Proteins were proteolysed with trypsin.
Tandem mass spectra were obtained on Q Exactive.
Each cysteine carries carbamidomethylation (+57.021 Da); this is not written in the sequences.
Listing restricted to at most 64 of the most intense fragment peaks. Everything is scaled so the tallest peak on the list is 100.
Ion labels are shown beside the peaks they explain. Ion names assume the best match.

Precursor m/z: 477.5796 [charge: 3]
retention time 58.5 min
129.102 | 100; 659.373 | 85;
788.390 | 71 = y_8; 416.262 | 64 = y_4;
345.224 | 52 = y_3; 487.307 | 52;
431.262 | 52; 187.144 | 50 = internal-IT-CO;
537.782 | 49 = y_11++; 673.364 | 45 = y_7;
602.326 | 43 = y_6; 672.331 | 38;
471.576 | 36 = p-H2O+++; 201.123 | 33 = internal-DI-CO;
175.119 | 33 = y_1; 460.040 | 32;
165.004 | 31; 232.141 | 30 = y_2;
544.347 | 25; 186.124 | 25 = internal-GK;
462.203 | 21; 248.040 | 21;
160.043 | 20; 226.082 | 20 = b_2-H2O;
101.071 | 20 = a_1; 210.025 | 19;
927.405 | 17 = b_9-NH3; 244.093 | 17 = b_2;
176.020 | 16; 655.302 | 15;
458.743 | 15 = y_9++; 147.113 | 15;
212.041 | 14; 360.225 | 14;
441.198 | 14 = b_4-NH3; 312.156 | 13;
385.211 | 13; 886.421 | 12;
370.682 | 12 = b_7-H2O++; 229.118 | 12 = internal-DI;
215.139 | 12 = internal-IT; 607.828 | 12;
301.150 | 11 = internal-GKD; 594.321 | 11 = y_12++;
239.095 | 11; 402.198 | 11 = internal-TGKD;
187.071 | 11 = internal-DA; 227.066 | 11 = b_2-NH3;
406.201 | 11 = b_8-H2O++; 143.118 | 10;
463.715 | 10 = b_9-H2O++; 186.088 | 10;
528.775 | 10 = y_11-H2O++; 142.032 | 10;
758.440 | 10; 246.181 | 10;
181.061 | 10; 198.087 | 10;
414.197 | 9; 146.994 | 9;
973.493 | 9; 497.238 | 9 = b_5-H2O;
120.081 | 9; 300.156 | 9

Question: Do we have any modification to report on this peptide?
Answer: Modifications to report: none.

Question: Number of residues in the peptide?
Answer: Residue count: 14.

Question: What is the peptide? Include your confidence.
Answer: QDITGKDADAALGR
Confidence: high, 99%
Likely interfering peptide: VKADNSGVDLANVK, 3+, precursor 477.26. Ions: y_1 147.113, y_2 246.181, y_3 360.225, y_4 431.262, y_5 544.347, y_6 659.373, b_7 672.331, y_7 758.440, b_9 886.421